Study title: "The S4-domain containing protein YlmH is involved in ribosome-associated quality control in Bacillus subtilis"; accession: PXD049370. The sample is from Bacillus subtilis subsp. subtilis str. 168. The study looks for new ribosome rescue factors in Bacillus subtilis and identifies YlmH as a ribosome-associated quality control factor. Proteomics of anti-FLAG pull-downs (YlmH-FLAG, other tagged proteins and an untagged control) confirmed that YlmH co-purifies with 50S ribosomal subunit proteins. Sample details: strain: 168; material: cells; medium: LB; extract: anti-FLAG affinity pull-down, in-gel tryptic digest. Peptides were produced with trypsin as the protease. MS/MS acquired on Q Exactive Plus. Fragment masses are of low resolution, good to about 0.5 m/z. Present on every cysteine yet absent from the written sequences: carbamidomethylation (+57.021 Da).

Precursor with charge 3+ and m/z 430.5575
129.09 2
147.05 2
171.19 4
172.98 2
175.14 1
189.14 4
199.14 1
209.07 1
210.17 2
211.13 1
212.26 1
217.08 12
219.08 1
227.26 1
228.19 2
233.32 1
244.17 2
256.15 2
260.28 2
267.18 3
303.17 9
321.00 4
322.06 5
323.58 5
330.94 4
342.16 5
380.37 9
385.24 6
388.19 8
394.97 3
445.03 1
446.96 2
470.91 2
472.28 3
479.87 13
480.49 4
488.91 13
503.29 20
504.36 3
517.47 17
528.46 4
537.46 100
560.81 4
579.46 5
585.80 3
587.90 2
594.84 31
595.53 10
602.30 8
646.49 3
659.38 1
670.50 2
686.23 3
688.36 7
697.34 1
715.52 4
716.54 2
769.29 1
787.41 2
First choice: TDDDKLVDGAIK
Confidence: 0.99
Alternatives: n/a
Calculated mass: 1288.6511 Da; Mass error: -0.3 ppm; Intensity explained: 57%; Bond coverage: 8 of 11; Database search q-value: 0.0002; Species: Bacillus subtilis; Measured neutral mass: 1288.651 Da
Fragment annotation: y10^2 (537.46), y11^2 (594.84), y5 (503.29), y9^2 (479.87), b2 (217.08), y4 (388.19), y6 (602.30), b6 (688.36), y7 (715.52), a2 (189.14), y5 M+1 (504.36), y7 M+1 (716.54), y1-18 (129.09), y2 (260.28)